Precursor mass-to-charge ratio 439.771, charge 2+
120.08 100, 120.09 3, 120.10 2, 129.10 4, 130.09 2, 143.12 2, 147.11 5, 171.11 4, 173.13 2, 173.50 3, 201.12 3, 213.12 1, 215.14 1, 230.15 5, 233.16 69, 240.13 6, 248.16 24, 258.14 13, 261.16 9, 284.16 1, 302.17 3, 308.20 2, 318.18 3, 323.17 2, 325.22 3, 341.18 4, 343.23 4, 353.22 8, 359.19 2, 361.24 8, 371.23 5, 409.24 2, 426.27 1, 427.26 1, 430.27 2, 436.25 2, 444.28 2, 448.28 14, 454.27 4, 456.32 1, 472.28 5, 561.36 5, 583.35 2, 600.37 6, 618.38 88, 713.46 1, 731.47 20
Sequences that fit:
#1 FLGLSLTK: 0.99
Molecular formula: C42H71N9O11 | Share of listed intensity explained: 89% | Protein: Cis-aconitate decarboxylase (Acod1, P54987) | Location: 176-183
Ions assigned: imm(F) 120.08; y1-H2O 129.10; y1-NH3 130.09; internal LG-CO 143.12; y1 147.11; internal LG 171.11; internal LS-CO 173.13; internal LS 201.12; internal LT 215.14; y2-H2O 230.15; a2 233.16; internal GLS-H2O 240.13; y2 248.16; internal GLS 258.14; b2 261.16; internal SLT-H2O 284.16; internal SLT 302.17; b3 318.18; y3-H2O 343.23; y3 361.24; internal LGLS 371.23; y4-H2O 430.27; y4 448.28; y5 561.36; y6-H2O 600.37; y6 618.38; y7-H2O 713.46; y7 731.47

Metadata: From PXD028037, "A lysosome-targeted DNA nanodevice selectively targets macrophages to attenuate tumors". Sample source (organism): Mus musculus. Digestion enzyme: trypsin. Instrument: Orbitrap Fusion Lumos; fragmentation: HCD.